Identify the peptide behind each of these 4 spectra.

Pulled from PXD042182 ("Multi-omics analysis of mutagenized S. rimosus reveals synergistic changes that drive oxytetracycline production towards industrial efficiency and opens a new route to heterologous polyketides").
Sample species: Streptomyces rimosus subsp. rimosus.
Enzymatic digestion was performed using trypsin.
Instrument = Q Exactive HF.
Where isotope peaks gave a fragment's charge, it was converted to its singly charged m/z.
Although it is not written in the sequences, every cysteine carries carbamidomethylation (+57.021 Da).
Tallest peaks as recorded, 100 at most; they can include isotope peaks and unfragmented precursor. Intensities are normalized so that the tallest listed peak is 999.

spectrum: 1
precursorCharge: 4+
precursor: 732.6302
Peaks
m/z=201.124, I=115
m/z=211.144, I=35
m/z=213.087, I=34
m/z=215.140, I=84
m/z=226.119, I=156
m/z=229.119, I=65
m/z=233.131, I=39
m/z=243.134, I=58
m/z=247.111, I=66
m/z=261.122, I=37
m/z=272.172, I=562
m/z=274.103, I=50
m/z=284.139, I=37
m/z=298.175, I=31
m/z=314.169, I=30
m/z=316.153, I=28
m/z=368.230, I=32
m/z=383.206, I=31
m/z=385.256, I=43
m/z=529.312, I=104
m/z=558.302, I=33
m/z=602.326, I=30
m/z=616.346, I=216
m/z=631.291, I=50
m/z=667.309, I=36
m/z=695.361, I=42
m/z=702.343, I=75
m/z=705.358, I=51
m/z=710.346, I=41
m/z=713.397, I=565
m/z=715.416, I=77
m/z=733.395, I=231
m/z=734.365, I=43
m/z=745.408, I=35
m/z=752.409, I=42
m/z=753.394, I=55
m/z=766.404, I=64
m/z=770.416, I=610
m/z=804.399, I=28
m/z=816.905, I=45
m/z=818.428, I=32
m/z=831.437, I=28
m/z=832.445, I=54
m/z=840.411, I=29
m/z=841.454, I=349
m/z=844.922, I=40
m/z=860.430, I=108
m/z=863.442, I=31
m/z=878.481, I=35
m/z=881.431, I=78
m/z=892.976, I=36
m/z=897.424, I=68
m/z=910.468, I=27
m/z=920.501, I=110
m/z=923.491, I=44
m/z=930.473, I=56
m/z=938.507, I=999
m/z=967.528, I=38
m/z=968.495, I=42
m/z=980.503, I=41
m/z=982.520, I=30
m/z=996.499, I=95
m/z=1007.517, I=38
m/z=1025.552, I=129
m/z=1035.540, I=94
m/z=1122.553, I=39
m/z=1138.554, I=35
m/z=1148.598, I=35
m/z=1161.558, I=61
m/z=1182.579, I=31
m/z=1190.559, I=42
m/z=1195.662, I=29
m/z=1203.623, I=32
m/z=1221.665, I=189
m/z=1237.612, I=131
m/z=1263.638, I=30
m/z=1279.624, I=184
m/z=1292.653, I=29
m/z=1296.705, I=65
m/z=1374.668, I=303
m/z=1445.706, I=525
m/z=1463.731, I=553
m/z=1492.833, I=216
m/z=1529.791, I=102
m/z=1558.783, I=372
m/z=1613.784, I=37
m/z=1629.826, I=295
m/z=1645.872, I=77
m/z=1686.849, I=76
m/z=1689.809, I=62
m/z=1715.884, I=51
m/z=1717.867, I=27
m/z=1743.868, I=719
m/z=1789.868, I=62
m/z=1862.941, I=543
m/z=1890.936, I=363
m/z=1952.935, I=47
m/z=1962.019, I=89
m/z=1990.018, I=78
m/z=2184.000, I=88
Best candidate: LAATTDEIDHAVHALAGGFVPAGPSGSPLR
Probability correct: 98%
Assignments:
  938.507 y10
  1743.868 b18
  770.416 y8
  713.397 y7
  1862.941 a19
  1445.706 b14
  1558.783 b15
  1890.936 b19
  841.454 y9
  1374.668 b13
  1629.826 b16
  616.346 y6
  226.119 internal PAG
  1237.612 b12
  201.124 internal ID-CO
  920.501 y10-H2O
  529.312 y5
  1962.019 a20
  215.140 internal EI-CO
  1990.018 b20
  1686.849 b17
  229.119 internal ID
  243.134 internal EI
  753.394 y8-NH3
  1715.884 a18
  385.256 y3
  752.409 y8-H2O
  211.144 internal PL
  368.230 y3-NH3
  863.442 b18-H2O^2
  298.175 internal SPL

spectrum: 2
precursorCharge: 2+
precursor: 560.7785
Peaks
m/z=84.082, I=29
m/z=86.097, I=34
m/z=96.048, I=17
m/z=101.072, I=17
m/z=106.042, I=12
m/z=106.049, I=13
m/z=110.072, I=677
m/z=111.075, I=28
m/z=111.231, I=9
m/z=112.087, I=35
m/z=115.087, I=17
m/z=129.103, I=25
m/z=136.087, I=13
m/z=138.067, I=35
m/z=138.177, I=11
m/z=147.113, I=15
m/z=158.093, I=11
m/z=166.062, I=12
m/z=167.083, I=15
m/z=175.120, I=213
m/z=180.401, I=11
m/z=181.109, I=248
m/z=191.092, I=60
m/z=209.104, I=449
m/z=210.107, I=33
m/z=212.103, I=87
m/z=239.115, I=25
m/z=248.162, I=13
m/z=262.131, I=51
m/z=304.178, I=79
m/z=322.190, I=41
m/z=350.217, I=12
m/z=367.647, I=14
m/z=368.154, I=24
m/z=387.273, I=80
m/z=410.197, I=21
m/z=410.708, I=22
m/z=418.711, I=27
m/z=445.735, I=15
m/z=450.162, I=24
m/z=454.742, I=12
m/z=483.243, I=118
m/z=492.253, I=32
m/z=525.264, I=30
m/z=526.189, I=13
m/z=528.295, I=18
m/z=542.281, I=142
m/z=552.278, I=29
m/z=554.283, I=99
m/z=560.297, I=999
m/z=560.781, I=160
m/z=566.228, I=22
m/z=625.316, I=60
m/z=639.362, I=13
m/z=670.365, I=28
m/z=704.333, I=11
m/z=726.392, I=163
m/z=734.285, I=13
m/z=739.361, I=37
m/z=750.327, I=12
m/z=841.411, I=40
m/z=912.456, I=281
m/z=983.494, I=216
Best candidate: HAADSHDVIR
Probability correct: 99%
Assignments:
  110.072 imm. H
  209.104 b2
  912.456 y8
  181.109 a2
  983.494 y9
  175.120 y1
  726.392 y6
  560.781 precursor^2
  483.243 y9-H2O^2
  387.273 y3
  191.092 b2-H2O
  262.131 b3-H2O
  841.411 y7
  112.087 imm. R-NH3
  86.097 imm. L/I
  210.107 b2+i
  492.253 y9^2
  111.075 imm. H+i
  367.647 b7^2
  734.285 b7
  639.362 y5
  158.093 y1-NH3

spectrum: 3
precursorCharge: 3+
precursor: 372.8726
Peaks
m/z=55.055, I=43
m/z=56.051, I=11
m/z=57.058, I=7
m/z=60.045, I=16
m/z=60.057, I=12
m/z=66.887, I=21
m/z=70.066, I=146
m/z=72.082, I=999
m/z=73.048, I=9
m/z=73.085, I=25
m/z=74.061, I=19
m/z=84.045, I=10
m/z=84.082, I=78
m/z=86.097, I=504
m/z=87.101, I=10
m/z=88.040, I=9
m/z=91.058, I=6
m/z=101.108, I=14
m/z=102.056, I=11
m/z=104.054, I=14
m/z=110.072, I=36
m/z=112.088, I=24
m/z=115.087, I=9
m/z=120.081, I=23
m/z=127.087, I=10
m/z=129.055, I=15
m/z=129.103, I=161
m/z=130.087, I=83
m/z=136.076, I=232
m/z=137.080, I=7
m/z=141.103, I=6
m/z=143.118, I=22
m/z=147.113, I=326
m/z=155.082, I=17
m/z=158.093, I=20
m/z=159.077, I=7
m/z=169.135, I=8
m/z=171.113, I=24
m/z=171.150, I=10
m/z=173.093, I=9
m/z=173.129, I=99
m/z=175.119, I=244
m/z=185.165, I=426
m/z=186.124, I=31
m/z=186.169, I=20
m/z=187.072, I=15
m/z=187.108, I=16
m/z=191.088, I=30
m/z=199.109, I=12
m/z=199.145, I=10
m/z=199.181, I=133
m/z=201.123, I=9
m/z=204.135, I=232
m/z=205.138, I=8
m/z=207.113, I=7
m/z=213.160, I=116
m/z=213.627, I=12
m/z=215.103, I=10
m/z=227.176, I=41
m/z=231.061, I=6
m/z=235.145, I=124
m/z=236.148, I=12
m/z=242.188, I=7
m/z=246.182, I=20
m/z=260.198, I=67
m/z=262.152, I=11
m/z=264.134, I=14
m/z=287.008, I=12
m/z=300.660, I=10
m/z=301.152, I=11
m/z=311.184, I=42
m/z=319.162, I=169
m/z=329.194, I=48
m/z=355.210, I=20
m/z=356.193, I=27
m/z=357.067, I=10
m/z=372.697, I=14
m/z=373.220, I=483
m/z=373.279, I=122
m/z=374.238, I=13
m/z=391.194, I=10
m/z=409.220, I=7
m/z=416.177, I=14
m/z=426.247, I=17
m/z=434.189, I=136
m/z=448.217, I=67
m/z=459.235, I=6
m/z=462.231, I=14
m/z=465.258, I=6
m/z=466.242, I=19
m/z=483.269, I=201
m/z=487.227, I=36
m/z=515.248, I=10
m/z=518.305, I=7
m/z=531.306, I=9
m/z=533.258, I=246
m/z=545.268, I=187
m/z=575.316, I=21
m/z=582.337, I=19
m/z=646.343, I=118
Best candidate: SRENVDAVVK
Probability correct: 85%
Assignments:
  72.082 imm. V
  147.113 y1
  129.103 y1-H2O
  173.129 y3^2
  130.087 y1-NH3
  84.082 imm. K-NH3
  487.227 b4
  73.085 imm. V+i
  112.088 imm. R-NH3
  246.182 y2
  74.061 y1^2
  60.045 a1
  101.108 imm. K
  102.056 imm. E
  84.045 imm. E-H2O
  88.040 imm. D
  459.235 a4

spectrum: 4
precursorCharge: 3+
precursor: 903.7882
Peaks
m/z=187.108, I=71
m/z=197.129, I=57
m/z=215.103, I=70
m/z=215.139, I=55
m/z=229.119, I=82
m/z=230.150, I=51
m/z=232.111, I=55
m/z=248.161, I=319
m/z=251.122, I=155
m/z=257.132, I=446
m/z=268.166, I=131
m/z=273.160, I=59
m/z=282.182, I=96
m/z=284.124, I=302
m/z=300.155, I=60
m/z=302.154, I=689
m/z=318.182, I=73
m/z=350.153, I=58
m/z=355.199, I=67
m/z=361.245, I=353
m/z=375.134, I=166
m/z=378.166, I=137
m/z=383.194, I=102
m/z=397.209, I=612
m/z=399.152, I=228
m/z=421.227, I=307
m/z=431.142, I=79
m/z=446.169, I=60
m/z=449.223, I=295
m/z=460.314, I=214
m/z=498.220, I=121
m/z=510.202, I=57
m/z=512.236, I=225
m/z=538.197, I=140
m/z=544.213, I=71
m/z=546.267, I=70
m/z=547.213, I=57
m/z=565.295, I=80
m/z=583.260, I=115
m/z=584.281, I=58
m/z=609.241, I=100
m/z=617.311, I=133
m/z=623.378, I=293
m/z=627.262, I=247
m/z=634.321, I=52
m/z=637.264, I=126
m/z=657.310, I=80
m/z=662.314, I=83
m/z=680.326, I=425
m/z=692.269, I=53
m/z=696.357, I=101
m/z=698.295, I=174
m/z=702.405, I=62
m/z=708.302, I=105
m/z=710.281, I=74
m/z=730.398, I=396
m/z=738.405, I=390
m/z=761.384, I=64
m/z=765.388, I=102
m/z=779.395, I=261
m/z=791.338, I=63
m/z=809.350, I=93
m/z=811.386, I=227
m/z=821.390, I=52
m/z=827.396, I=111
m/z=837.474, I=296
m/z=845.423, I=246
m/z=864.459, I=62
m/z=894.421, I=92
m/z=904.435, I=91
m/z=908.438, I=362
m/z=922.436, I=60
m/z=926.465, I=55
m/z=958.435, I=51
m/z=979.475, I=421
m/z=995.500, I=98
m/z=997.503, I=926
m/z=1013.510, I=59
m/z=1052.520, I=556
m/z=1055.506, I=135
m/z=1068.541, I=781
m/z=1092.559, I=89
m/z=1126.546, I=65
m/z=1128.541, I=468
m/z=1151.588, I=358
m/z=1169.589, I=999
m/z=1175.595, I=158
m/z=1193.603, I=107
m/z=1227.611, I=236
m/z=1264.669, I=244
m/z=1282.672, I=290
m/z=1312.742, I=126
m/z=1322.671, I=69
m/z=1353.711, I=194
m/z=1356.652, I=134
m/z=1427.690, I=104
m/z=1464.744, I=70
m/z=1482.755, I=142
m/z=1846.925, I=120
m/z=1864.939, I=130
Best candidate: VAMFPAIDPADVEALTACVDYVITK
Probability correct: 99%
Assignments:
  1169.589 y10
  997.503 y8
  1068.541 y9
  302.154 b3
  397.209 internal PAID
  1128.541 b11
  730.398 b7
  738.405 y6
  1151.588 y10-H2O
  361.245 y3
  248.161 y2
  421.227 a4
  284.124 internal DPA
  837.474 y7
  449.223 b4
  623.378 y5
  1282.672 y11
  845.423 b8
  1264.669 y11-H2O
  1227.611 b12
  399.152 internal DPAD
  512.236 internal PADVE
  460.314 y4
  1353.711 y12
  375.134 internal CVD
  1482.755 y13
  538.197 internal CVDY
  378.166 internal VDY
  1356.652 b13
  617.311 b6
  1864.939 y17
  1846.925 y17-H2O
  1427.690 b14
  383.194 internal PADV
  995.500 b10-H2O
  282.182 internal PAI
  229.119 internal ID
  565.295 internal PAIDPA
  187.108 internal DV-CO
  215.103 internal DV
  1464.744 y13-H2O
  702.405 a7
  446.169 internal ACVD
  300.155 internal AID
  1013.510 b10
  350.153 internal AMF
  197.129 internal LT-H2O
  215.139 internal LT
  230.150 y2-H2O